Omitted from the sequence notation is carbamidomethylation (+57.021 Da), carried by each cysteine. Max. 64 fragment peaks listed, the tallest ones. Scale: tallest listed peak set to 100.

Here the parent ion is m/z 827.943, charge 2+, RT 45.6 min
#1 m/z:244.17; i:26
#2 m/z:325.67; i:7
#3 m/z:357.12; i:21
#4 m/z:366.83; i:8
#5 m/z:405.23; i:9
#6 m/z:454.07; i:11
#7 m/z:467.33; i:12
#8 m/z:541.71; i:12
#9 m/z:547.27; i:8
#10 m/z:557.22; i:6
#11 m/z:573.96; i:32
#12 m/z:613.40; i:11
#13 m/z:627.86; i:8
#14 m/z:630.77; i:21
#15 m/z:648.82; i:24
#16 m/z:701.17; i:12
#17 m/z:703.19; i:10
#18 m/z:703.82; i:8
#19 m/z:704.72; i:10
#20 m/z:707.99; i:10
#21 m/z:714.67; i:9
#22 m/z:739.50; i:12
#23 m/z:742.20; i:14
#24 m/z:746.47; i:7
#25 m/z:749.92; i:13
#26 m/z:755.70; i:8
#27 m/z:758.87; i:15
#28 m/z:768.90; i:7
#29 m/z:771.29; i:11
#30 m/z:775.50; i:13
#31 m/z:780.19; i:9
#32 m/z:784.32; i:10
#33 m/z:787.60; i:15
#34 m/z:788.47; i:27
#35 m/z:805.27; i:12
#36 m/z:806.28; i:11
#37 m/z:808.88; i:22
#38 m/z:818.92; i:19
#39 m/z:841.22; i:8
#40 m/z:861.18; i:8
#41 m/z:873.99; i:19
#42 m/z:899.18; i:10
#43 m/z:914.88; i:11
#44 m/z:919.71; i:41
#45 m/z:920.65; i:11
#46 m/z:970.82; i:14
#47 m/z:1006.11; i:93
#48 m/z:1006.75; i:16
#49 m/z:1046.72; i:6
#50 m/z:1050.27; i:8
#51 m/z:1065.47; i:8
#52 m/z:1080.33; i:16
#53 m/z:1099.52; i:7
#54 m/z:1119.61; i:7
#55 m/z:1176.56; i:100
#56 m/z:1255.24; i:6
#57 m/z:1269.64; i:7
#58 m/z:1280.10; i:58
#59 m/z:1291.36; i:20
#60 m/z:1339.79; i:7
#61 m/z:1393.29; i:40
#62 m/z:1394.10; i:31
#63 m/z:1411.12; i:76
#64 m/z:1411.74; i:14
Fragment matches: y2 (244.17), y3 (357.12), y5 (557.22), y14++ (746.47), y7 (805.27), p-H2O++ (818.92), y8 (919.71), y8 isotope (920.65), y9 (1006.11), b10-H2O (1080.33), y10 (1119.61), y11 (1176.56), y12 (1291.36), b13 (1411.74)
Candidates, best first:
  YSLDGISNTFSIIPK	firm, 99%
Modified residues: none; Formula: C76H119N17O24; Calculated monoisotopic mass: 1653.8614 Da; Bond coverage: 10 of 14; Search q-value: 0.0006; Organism: Trichococcus patagoniensis; Precursor neutral mass: 1653.871 Da

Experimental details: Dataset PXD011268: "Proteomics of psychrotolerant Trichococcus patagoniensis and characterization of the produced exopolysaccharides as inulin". The sample was sourced from Trichococcus patagoniensis. Conditions of this sample: strain: DSM 18806T; material: cells; treatment: growth at 0 °C; extract: French press lysate, in-gel tryptic digest; fraction: gel slice c. Digested with trypsin. The instrument in this experiment was LTQ Orbitrap; ions were fragmented by CID. The fragment scans are low resolution (about ±0.5 m/z).